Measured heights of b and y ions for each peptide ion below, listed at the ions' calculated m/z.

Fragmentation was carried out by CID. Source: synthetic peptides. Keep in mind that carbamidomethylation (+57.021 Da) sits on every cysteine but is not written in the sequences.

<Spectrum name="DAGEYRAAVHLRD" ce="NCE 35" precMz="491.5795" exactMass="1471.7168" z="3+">
<mass_to_charge>187.071 244.093 270.648 290.146 320.182 355.701 373.135 403.230 417.691 469.270 536.199 540.289 550.802 615.323 639.357 643.834 679.352 692.300 710.394 834.374 933.442</mass_to_charge>
<ab>800 200 1500 100 400 100 200 1300 300 400 500 1500 2400 800 500 10000 500 100 100 500 500</ab>
<assignment>"b2" "b3" "y4^2" "y2" "y5^2" "y6^2" "b4" "y3" "b8^2" "y8^2" "b5" "y4" "y9^2" "y10^2" "y5" "y11^2" "y12^2" "b6" "y6" "b8" "b9"</assignment>
</Spectrum>

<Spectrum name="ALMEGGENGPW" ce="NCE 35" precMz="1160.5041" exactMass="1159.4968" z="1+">
<mass_to_charge>359.171 445.212 473.214 502.233 559.254 602.257 659.278 688.297 716.300 802.340 845.342 859.361 956.414 976.383 1089.467</mass_to_charge>
<ab>600 300 900 400 800 800 1801 4199 5200 4600 3501 10000 2700 6201 300</ab>
<assignment>"y3" "b4" "y4" "b5" "b6" "y5" "y6" "b7" "y7" "b8" "y8" "b9" "b10" "y9" "y10"</assignment>
</Spectrum>

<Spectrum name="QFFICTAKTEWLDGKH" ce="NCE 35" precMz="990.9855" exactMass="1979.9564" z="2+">
<mass_to_charge>341.193 423.203 456.220 493.241 498.752 536.287 557.288 569.304 592.807 643.330 696.317 706.837 723.346 755.383 763.379 779.888 797.365 820.893 849.403 853.422 868.402 884.426 913.451 926.956 996.497 1097.545 1113.569 1184.606 1226.587 1285.654 1412.667 1445.684 1525.751 1558.768 1640.778 1697.799 1825.894</mass_to_charge>
<ab>3408 1364 1136 682 454 909 1364 1136 454 454 454 682 1364 2727 2273 1136 682 1591 2500 3181 2046 2727 10000 2500 454 1364 1818 1591 1818 1818 909 2500 1136 1136 5000 682 5908</ab>
<assignment>"y3" "b3" "y4" "y8^2" "b8^2" "b4" "y9^2" "y5" "y10^2" "y11^2" "b5" "b11^2" "y12^2" "y6" "b12^2" "y13^2" "b6" "b13^2" "b14^2" "y14^2" "b7" "y7" "b15^2" "y15^2" "b8" "b9" "y9" "y10" "b10" "y11" "b11" "y12" "b12" "y13" "b13" "b14" "b15"</assignment>
</Spectrum>

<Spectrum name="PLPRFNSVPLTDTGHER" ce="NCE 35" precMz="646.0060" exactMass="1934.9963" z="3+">
<mass_to_charge>211.144 221.114 300.148 304.162 357.662 363.208 406.724 408.186 441.220 456.259 464.298 498.242 504.785 513.254 561.327 562.788 599.290 606.304 611.366 669.364 714.317 725.409 812.441 814.911 815.364 816.928 863.437 881.450 911.510 919.979 928.448 1008.562 1025.501 1121.647 1337.721</mass_to_charge>
<ab>800 100 300 200 100 500 1100 500 300 1400 300 700 3000 10000 700 300 1200 100 500 100 1100 200 1700 200 2600 1000 4500 500 7598 200 500 200 6602 300 100</ab>
<assignment>"b2" "y3^2" "y5^2" "y2" "y6^2" "b6^2" "b7^2" "y7^2" "y3" "b8^2" "b4" "y4" "b9^2" "y9^2" "b10^2" "y10^2" "y5" "y11^2" "b5" "b12^2" "y6" "b6" "b7" "y14^2" "y7" "b15^2" "y15^2" "b16^2" "b8" "y16^2" "y8" "b9" "y9" "b10" "b12"</assignment>
</Spectrum>

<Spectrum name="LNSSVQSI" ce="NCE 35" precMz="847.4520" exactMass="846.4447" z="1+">
<mass_to_charge>315.166 347.193 402.198 446.261 501.267 533.293 620.325 629.325 716.357 734.368</mass_to_charge>
<ab>1200 3799 1400 1000 5400 900 3201 10000 6802 1300</ab>
<assignment>"b3" "y3" "b4" "y4" "b5" "y5" "y6" "b6" "b7" "y7"</assignment>
</Spectrum>

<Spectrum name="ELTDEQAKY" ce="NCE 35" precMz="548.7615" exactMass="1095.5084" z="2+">
<mass_to_charge>182.081 243.134 310.176 344.182 377.174 381.213 427.698 458.225 459.209 484.240 509.272 588.251 638.314 716.310 753.341 787.347 854.389 915.442</mass_to_charge>
<ab>10000 1746 9204 317 476 3491 5396 5396 952 2380 3650 317 2222 476 3015 3333 4443 6826</ab>
<assignment>"y1" "b2" "y2" "b3" "y6^2" "y3" "y7^2" "b8^2" "b4" "y8^2" "y4" "b5" "y5" "b6" "y6" "b7" "y7" "b8"</assignment>
</Spectrum>

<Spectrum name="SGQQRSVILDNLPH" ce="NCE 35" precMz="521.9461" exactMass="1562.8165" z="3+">
<mass_to_charge>156.077 253.130 273.119 279.143 298.145 322.659 354.687 366.214 372.193 401.178 411.229 428.735 460.764 480.257 485.277 504.280 542.791 557.279 582.330 595.283 599.812 644.311 646.359 656.354 704.881 708.367 710.389 743.379 821.452 856.464 969.548</mass_to_charge>
<ab>200 1200 200 200 100 200 3000 500 5298 100 5000 8901 300 2100 6299 1100 2100 600 600 10000 1000 700 1500 2700 300 8101 900 4700 4500 2600 100</ab>
<assignment>"y1" "y2" "b3" "b5^2" "y5^2" "b6^2" "y6^2" "y3" "b7^2" "b4" "y7^2" "b8^2" "y8^2" "y4" "b9^2" "y9^2" "b10^2" "b5" "y10^2" "y5" "b11^2" "b6" "y11^2" "b12^2" "b13^2" "y6" "y12^2" "b7" "y7" "b8" "b9"</assignment>
</Spectrum>